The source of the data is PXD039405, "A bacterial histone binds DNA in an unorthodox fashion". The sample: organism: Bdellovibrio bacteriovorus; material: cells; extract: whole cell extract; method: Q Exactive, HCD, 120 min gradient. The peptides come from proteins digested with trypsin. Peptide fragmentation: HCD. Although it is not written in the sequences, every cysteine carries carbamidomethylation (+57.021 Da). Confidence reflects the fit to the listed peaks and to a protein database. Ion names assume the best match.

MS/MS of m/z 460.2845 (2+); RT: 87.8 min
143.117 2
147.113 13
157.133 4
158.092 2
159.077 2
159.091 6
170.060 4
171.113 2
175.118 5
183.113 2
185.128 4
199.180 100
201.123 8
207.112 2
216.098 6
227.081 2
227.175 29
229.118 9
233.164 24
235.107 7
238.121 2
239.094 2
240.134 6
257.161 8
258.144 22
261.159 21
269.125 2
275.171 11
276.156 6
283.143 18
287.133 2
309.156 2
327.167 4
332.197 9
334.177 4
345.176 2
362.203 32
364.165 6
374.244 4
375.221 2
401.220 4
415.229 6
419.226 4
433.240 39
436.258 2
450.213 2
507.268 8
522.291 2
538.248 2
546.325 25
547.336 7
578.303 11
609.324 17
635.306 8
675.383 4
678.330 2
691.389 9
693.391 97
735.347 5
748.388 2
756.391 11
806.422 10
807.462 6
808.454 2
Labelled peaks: 147.113 -> y1, 275.171 -> y2, 362.203 -> y3, 433.240 -> y4, 546.325 -> y5, 693.391 -> y6, 227.175 -> b2, 374.244 -> b3, 257.161 -> y2-18, 258.144 -> y2-17, 345.176 -> y3-17, 415.229 -> y4-18, 675.383 -> y6-18, 199.180 -> a2, 157.133 -> internal-LA-28, 159.077 -> internal-AS, 185.128 -> internal-LA, 216.098 -> internal-SQ, 233.164 -> internal-IF-28, 261.159 -> internal-IF, 269.125 -> internal-ASQ-18, 287.133 -> internal-ASQ, 332.197 -> internal-FLA, 419.226 -> internal-FLAS
Best hit: LIFLASQK [0.99]
PTMs: none; Chemical formula: C44H74N10O11; Calculated monoisotopic mass: 918.5539 Da; Precursor mass error: +0.6 ppm; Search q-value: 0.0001; Protein match: Lon protease 2 (lon2, Q6MGP8); Location: 52-59; Precursor neutral mass: 918.554 Da; Order not fixed by the main ion series: none
Probable co-eluting peptide: YFSFVEK, charge 2, m/z 460.23; its peaks: 276.156 -> y2, 375.221 -> y3, 522.291 -> y4, 609.324 -> y5, 756.391 -> y6